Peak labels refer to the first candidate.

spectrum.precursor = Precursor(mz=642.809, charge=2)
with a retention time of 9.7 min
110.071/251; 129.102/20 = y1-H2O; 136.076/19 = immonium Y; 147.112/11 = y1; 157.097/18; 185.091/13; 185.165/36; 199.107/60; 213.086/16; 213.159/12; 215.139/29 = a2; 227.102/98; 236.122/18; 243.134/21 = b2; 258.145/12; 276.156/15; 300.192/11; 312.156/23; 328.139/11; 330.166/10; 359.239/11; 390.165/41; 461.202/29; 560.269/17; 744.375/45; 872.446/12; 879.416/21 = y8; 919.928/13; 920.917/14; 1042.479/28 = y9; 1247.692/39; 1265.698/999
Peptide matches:
  LEYGNVDEAFK, probability 0.90
Modified residues: none | Formula: C58H85N13O20 | Monoisotopic mass: 1283.6034 Da | Explained intensity: 8% | Bonds covered: 3 of 10 | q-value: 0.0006 | Stretches of unproven order: L1-E2, G4-F10

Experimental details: Cell lysate digested and fractionated offline (about 48 fractions); fractions analysed by LC-MS/MS on an Orbitrap Fusion Lumos, processed with MaxQuant. The proteins underwent trypsin digestion. These spectra were measured on Orbitrap Fusion Lumos.